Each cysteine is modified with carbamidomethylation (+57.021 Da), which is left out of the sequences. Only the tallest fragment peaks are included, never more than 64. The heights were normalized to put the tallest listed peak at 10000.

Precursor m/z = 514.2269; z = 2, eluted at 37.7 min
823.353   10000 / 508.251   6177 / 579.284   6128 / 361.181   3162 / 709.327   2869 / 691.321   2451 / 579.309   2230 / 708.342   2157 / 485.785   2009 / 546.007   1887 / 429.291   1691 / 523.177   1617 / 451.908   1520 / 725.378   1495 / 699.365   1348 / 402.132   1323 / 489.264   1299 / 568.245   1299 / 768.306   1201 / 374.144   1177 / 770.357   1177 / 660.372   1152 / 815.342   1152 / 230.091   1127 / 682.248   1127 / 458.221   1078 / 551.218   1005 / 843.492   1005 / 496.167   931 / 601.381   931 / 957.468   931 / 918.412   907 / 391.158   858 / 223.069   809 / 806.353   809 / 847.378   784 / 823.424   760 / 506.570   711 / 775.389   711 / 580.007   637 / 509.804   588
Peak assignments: 361.181: y3+ +GER | 508.251: y4+ +F | 579.284: y5+ +A | 823.353: y7+ +DE
Proposed sequence: GFDEAFGER
Estimated confidence: 99%
Formula: C45H62N12O16 | Monoisotopic mass: 1026.4407 Da | Precursor error: -1.4 ppm | Intensity explained: 35% | Cleavages seen: 4 of 8 | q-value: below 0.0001 | Protein's organism: Flavobacterium johnsoniae | Measured neutral mass: 1026.439 Da | Stretches of unproven order: G1-F2, D3-E4, G7-R9

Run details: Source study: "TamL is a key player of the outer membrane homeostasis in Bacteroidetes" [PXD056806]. Sample from Flavobacterium johnsoniae. Recorded for this sample: medium: CYE medium. Cleaved with trypsin. The measurements were made on timsTOF Pro.